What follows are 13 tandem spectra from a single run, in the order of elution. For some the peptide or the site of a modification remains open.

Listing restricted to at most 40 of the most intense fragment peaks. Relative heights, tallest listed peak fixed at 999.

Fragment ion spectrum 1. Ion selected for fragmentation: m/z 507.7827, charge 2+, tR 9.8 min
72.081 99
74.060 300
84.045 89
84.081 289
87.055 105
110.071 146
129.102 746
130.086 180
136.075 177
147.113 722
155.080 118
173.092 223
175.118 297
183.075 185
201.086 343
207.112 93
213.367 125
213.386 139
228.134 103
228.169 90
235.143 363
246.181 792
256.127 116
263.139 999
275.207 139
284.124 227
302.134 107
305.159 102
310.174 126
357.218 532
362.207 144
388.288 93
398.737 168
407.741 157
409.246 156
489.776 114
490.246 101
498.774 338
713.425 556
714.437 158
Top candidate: EATPNGGIKK, 85%
Neutral mass: 1013.551 Da
Identified fragments: {"imm. T": 74.060, "imm. E-H2O": 84.045, "imm. K-NH3": 84.081, "imm. N": 87.055, "y1-H2O": 129.102, "y1-NH3": 130.086, "y1": 147.113, "a2": 173.092, "b2-H2O": 183.075, "b2": 201.086, "internal-GGI": 228.134, "y2": 275.207, "b3-H2O": 284.124, "b3": 302.134, "y7 2+": 357.218, "y3": 388.288, "y8-H2O 2+": 398.737, "y8 2+": 407.741, "precursor-H2O 2+": 498.774, "y7": 713.425}

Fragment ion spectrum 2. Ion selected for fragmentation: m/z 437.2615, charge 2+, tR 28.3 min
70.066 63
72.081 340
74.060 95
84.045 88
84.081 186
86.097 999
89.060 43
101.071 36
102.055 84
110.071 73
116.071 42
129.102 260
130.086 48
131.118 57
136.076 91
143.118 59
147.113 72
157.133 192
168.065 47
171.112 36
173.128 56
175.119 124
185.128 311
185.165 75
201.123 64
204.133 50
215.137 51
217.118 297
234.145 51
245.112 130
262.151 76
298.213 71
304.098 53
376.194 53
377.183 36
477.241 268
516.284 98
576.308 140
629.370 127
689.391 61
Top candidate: IALVTGGSR, 95%
Neutral mass: 872.508 Da
Identified fragments: {"imm. V": 72.081, "imm. T": 74.060, "imm. L/I": 86.097, "a2": 157.133, "internal-VT-CO": 173.128, "y1": 175.119, "b2": 185.128, "internal-VT": 201.123, "y2": 262.151, "b3": 298.213, "y4": 376.194, "y5": 477.241, "y6": 576.308, "y7": 689.391}

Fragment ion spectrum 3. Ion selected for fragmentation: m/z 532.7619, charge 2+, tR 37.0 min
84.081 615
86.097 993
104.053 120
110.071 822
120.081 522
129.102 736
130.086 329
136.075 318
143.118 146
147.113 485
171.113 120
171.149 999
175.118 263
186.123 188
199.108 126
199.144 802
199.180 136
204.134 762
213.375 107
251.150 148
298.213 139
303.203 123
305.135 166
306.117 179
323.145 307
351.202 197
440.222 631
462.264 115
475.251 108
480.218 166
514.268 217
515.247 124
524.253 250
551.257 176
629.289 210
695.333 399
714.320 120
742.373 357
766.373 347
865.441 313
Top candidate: DNRKDFNR, 40% / KPATEGM(+15.99)EGK at M+1, 10%
Another sequence also explains some of the peaks.
Neutral mass: 1063.509 Da
Identified fragments (top candidate): {"imm. K-NH3": 84.081, "imm. F": 120.081, "y1": 175.118, "y7 2+": 475.251, "b4": 514.268, "precursor-NH3 2+": 524.253, "y4": 551.257, "b5": 629.289}
Probably co-isolated: VVVAGYGDVGK, charge 2, m/z 532.29; its peaks: y1 147.113, b2 199.144, y2 204.134, b3 298.213, y3 303.203, y7 695.333, y8 766.373, y9 865.441

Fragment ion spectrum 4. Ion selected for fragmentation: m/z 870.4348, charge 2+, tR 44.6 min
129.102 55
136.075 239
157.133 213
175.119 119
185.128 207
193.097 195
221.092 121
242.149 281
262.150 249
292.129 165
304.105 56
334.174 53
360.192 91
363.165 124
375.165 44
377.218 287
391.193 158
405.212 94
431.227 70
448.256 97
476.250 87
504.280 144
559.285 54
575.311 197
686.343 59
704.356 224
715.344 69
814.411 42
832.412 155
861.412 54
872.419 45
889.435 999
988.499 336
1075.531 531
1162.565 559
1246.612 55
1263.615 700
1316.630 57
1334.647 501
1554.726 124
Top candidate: unknown
Neutral mass: 1738.855 Da
Some peaks fit a peptide that may have been co-isolated: ALGYATSSVGQEALESR, charge 2, m/z 869.93; its peaks: y1 175.119, b2 185.128, b3 242.149, y2 262.150, y3 391.193, b4 405.212, b5 476.250, y4 504.280, y5 575.311, y6 704.356, y7 832.412, y8 889.435, y9 988.499, y10 1075.531, y11 1162.565, y12 1263.615, y13 1334.647

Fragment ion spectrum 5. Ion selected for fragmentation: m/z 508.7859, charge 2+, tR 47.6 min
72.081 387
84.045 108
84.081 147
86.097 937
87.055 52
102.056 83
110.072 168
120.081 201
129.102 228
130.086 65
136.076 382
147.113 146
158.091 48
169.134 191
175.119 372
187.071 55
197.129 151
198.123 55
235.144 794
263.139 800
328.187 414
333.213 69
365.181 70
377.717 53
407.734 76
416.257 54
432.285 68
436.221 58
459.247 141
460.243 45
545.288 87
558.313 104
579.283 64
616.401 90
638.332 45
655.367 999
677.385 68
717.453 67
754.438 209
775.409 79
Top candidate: VYVHTKNR, 55%
Neutral mass: 1015.557 Da
Identified fragments: {"imm. V": 72.081, "imm. K-NH3": 84.081, "imm. N": 87.055, "imm. H": 110.072, "imm. Y": 136.076, "y1-NH3": 158.091, "y1": 175.119, "a2": 235.144, "b2": 263.139, "y5 2+": 328.187, "y6 2+": 377.717, "y7 2+": 459.247, "y5-NH3": 638.332, "y5": 655.367, "y6": 754.438}
Probably co-isolated: EGLTAIVSVK, charge 2, m/z 508.80; its peaks: y1 147.113, b2 187.071, y3 333.213, y4 432.285, y6 616.401, y7 717.453

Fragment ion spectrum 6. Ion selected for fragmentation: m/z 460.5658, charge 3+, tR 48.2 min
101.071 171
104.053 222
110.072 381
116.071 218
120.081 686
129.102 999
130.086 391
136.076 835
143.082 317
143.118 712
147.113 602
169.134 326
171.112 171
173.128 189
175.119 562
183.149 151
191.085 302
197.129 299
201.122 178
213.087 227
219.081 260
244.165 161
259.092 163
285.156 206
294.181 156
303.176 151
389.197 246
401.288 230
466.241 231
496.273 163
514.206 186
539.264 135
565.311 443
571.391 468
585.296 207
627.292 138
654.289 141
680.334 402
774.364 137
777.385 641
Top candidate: no peptide assigned
Neutral mass: 1378.676 Da

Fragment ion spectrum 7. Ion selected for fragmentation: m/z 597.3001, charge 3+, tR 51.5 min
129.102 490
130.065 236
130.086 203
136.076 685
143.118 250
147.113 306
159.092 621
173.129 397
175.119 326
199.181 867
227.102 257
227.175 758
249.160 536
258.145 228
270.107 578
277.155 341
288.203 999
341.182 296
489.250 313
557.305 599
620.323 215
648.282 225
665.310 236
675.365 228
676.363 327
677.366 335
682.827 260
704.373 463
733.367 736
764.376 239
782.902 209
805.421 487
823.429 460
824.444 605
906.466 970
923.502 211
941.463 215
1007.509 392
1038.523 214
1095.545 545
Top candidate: unassigned
Neutral mass: 1788.878 Da

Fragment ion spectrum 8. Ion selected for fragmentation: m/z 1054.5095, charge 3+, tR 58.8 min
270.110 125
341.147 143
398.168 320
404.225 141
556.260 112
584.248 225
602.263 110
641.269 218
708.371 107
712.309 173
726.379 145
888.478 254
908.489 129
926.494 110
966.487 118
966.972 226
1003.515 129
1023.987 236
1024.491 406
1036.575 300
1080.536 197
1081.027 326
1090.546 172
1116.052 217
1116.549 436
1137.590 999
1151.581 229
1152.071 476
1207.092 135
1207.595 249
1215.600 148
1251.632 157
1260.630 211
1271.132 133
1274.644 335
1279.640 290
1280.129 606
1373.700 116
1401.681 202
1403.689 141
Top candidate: no peptide assigned
Neutral mass: 3160.507 Da

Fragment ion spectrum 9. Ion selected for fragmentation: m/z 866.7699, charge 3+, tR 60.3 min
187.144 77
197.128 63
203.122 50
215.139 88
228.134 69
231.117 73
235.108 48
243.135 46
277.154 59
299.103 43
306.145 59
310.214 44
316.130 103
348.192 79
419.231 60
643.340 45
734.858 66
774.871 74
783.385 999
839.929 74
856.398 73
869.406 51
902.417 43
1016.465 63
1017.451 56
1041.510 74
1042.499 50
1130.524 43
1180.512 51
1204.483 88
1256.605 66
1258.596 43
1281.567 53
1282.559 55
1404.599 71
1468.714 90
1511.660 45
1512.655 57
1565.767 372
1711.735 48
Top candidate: unidentified
Neutral mass: 2597.288 Da

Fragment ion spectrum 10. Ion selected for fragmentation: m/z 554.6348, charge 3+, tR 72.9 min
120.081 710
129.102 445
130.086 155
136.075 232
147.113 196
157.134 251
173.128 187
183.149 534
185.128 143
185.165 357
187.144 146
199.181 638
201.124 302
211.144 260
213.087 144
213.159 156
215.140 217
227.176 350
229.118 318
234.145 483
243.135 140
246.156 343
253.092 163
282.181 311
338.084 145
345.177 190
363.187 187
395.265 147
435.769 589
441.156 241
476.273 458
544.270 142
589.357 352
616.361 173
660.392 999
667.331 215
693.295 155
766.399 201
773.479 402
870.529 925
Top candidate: unidentified
Neutral mass: 1660.883 Da

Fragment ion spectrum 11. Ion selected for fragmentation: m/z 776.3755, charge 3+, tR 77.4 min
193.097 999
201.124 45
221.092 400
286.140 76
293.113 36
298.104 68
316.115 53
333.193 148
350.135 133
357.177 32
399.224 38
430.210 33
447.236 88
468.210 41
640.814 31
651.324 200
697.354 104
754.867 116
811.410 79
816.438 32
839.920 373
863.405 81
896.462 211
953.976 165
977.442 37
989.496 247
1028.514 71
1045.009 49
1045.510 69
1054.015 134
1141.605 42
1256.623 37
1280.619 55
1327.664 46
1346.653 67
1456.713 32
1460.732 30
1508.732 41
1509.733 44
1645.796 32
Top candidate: unassigned
Neutral mass: 2326.105 Da

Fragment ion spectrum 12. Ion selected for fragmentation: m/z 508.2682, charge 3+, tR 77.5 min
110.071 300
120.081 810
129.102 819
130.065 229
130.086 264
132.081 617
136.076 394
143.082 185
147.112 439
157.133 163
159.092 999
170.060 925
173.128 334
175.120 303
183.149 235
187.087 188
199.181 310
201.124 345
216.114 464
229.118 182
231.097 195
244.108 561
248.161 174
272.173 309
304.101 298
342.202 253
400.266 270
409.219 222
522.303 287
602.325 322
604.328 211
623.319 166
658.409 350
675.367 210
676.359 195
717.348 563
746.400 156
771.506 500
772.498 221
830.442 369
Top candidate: no confident match
Neutral mass: 1521.783 Da

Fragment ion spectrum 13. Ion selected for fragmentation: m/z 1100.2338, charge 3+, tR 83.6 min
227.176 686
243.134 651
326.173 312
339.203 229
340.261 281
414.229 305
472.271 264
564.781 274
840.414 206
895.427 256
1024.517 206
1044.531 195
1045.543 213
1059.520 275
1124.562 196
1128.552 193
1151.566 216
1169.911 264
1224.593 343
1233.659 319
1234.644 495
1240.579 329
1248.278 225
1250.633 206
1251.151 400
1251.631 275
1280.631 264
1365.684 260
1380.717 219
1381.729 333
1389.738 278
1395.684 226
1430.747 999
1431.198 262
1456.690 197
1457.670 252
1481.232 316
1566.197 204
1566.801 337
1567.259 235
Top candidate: no confident match
Neutral mass: 3297.680 Da

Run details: Species of origin: Maribacter sp. MAR_2009_72. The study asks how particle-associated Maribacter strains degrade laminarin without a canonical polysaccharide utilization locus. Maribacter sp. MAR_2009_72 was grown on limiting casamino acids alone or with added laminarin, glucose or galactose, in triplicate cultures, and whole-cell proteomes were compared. Sample details: strain: MAR_2009_72 (DSM 29384); material: cells; medium: HaHa_100V with 0.3 g/L casamino acids; treatment: galactose; dose: 2 g/L; time: harvest at OD600 0.25. Protease: trypsin. Acquisition: HCD on Q Exactive HF.